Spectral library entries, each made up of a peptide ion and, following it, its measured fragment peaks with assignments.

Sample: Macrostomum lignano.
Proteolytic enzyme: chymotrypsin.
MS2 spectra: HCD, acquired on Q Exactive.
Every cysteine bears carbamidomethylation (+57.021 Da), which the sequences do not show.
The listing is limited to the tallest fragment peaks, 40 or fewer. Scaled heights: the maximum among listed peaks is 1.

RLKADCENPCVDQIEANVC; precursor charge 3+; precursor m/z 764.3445
101.071(0.03) "imm(Q)"
102.055(0.07) "imm(E)"
115.087(0.06)
116.017(0.08)
127.087(0.06) "b2-NH3++"
129.102(0.22)
133.043(0.26) "imm(C(cam))"
136.076(0.15)
155.082(0.10)
162.022(0.22)
165.055(0.18)
178.053(0.28)
179.049(1.00) "y1"
182.081(0.22)
186.087(0.10) "int AN"
186.124(0.08) "int NV-CO"
208.648(0.07)
208.660(0.41)
210.025(0.14)
214.118(0.07) "int NV"
229.155(0.24)
230.096(0.06) "int PC-CO"
243.134(0.06) "int IE"
244.093(0.09) "int EN"
258.091(0.11) "int PC"
270.192(0.06) "b2"
278.117(0.28) "y2"
297.119(0.08)
472.186(0.08) "int PCVD"
584.352(0.06) "b5"
672.313(0.12) "b11++"
729.826(0.12) "b12++"
738.339(0.08)
785.342(0.07) "b13-NH3++"
793.856(0.22) "b13++"
850.400(0.14) "b14++"
873.418(0.06) "b7"
914.918(0.08) "b15++"
987.469(0.20) "b8"
1007.456(0.10) "b17++"
Estimated probability: 99%

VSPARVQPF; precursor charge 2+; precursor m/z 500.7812
102.055(0.04)
111.092(0.05)
120.081(0.09) "imm(F)"
129.102(0.31)
136.076(0.06)
141.102(0.13)
159.092(0.04)
159.113(0.50) "a2"
166.086(0.06) "y1"
167.093(0.10)
169.097(0.05) "b2-H2O"
186.124(0.06)
187.108(0.27) "b2"
210.174(0.07)
217.134(0.05)
239.114(0.05)
240.097(0.07)
245.186(0.04)
262.669(0.08)
263.139(1.00) "y2"
276.666(0.23)
302.682(0.04)
308.173(0.04)
325.193(0.17)
382.701(0.06)
384.729(0.04)
399.219(0.11) "y7-NH3++"
407.732(0.21) "y7++"
424.266(0.05) "int PARV"
479.238(0.06)
483.293(0.06)
524.331(0.08)
552.325(0.48) "int PARVQ"
639.357(0.08)
700.378(0.04) "y6-NH3"
710.432(0.07) "a7"
717.404(0.08) "y6"
738.425(0.14) "b7"
814.457(0.57) "y7"
901.489(0.09) "y8"
Estimated probability: 99%